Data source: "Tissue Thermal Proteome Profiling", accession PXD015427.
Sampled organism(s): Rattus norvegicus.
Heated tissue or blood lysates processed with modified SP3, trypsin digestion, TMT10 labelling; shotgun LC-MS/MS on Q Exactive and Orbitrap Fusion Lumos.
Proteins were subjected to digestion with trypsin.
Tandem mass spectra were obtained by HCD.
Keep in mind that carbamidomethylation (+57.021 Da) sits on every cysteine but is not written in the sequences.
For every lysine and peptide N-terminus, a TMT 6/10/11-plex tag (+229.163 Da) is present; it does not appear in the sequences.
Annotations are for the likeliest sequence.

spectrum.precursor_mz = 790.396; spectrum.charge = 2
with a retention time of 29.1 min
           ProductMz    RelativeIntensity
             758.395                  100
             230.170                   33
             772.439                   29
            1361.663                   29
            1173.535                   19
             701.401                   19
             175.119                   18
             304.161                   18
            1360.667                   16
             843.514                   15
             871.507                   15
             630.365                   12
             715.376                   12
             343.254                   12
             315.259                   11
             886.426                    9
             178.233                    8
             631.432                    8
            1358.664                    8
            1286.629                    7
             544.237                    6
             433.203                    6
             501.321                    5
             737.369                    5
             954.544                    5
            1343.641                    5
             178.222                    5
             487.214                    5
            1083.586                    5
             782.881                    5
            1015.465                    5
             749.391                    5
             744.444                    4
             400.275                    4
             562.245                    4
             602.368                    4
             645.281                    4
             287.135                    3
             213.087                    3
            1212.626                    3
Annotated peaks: 175.119 (y1+ +R), 304.161 (y2+ +E), 433.203 (y3+ +E), 562.245 (y4+ +E), 343.254 (b1+ +L), 400.275 (b2+ +G), 501.321 (b3+ +T), 630.365 (b4+ +E), 701.401 (b5+ +A), 772.439 (b6+ +A), 871.507 (b7+ +V), 287.135 (y2-NH3+), 544.237 (y4-H2O+), 645.281 (y5-CH4SO+), 886.426 (y8-CH4SO+), 1015.465 (y9-CH4SO+), 1173.535 (y11-CH4SO+), 954.544 (b8-CH4SO+), 1083.586 (b9-CH4SO+), 1212.626 (b10-CH4SO+), 315.259 (a1+), 602.368 (a4+), 744.444 (a6+), 843.514 (a7+), 758.395 (prec-CH4SO++), 230.170 (whole tag)
Peptide: LGTEAAVM[+15.9949]EEER (prob. 99%)
Elemental formula: C62[13C]4H111N16[15N]O25S
Backbone bonds with an ion: 11 of 11
Order not fixed by the main ion series: none